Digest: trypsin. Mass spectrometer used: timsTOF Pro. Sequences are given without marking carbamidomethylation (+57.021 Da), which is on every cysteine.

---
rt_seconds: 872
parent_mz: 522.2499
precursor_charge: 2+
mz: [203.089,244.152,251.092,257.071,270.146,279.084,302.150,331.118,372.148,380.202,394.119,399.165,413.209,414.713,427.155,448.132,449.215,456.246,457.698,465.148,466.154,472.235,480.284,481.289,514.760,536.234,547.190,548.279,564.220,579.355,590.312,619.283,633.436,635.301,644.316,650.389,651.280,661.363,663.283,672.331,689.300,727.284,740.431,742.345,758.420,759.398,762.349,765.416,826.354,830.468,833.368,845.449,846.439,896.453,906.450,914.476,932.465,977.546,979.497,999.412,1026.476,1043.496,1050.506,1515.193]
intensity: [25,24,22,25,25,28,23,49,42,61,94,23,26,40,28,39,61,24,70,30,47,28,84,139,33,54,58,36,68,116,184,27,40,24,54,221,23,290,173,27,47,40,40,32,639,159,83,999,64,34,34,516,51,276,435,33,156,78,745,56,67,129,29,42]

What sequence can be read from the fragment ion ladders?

With m/z 522.2499 and charge 2+, the precursor has a neutral mass of 1042.485 Da.

The y ions, taken from the C-terminus, build up from water plus a proton (19.018):
y? 480.284: +461.266 = a stretch of undetermined residues
y? 579.355: +99.071 = V
y? 650.389: +71.034 = A
y? 765.416: +115.027 = D
y? 896.453: +131.037 = M
Intact peptide (MH+) less the final y ion: 147.04 = M(+15.99)

b-ion ladder, read starting at the N-terminus, from a single proton (1.007):
b2 279.084: +278.077 = a gap that may be D + Y, or M + M(+15.99) (this step gives no order)
b? 465.148: +186.064 = a gap that may be W, or A + D, or E + G (this step gives no order)
b? 564.220: +99.072 = V
b? 727.284: +163.064 = Y
b? 826.354: +99.070 = V
Step from the last b ion to MH+ less water: 199.13 = a gap that may be A + K (this step gives no order)

Partial sequence: M(ox)MDAVYV[199.13].

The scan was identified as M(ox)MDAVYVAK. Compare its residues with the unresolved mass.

199.13: AK, 199.132 by calculation
Calculated mass 1042.483 Da; observed 1042.485 Da.

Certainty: 98%
Fragment annotation:
251.092	a2
279.084	b2
465.148	b4
480.284	y4
564.220	b5
579.355	y5
650.389	y6
663.283	b6-CH4SO
727.284	b6
762.349	b7-CH4SO
765.416	y7
826.354	b7
896.453	y8
1043.496	parent